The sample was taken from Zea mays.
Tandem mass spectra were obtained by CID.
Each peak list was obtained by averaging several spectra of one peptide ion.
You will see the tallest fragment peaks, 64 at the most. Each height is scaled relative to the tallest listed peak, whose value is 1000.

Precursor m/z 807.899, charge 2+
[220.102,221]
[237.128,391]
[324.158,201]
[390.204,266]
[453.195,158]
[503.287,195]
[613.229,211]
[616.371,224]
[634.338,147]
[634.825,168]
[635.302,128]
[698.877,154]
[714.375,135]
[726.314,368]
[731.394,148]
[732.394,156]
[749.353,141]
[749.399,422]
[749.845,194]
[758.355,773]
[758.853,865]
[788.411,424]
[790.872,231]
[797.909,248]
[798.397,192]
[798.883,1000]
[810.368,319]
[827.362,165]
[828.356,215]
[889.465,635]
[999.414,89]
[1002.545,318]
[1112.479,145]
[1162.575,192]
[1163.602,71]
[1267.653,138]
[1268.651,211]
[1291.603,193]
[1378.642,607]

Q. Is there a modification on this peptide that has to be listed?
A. Yes, report carbamidomethylation on C5.

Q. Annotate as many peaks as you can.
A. 798.883 parent-H2O++ | 758.853 y(14)++ M+1 | 758.355 y(14)++ | 889.465 y(9) | 1378.642 y(13) | 788.411 y(8) | 237.128 b(2) | 726.314 b(6) | 1002.545 y(10) | 390.204 y(4) | 616.371 y(6) | 613.229 b(5) | 324.158 b(3) | 503.287 y(5) | 749.845 y(14)-NH3++ | 1291.603 y(12) | 1162.575 y(11) | 827.362 b(7) | 453.195 b(4) | 731.394 y(7) | 1112.479 b(10) | 749.353 y(14)-H2O++ | 714.375 y(7)-NH3 | 999.414 b(9)

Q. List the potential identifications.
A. VHSEC[Carbamidomethyl]LTGDILGSAR, firm, 99%

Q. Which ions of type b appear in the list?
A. b2, b3, b4, b5, b6, b7, b9 and b10.

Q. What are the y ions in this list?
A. y4, y5, y6, y7, y8, y9, y10, y11, y12, y13 and y14.